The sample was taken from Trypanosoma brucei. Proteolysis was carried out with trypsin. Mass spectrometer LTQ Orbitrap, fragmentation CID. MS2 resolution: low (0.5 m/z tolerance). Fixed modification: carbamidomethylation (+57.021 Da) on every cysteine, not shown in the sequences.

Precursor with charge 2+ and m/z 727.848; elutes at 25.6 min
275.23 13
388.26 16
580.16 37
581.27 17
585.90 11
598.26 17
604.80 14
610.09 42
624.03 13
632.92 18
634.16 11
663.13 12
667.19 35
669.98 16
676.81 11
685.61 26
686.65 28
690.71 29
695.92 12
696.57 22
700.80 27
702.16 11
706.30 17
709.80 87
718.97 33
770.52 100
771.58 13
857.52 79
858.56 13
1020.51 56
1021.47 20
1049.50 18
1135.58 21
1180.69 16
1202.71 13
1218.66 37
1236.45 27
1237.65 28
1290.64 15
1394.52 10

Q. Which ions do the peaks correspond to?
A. 275.23 y3; 388.26 y4; 770.52 y8; 857.52 y9; 1020.51 y10; 1135.58 y11; 598.26 b5; 1180.69 b11; 1237.65 b12; 580.16 b5-H2O; 667.19 b6-H2O; 1049.50 b10-H2O; 1290.64 b13-H2O; 718.97 precursor-H2O++; 581.27 b5-H2O 13C; 771.58 y8 13C; 858.56 y9 13C; 1021.47 y10 13C

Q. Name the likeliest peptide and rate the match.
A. AM(+15.99)TDYSPEGVIGAK
Probability: 0.99
Alternative assignments: none close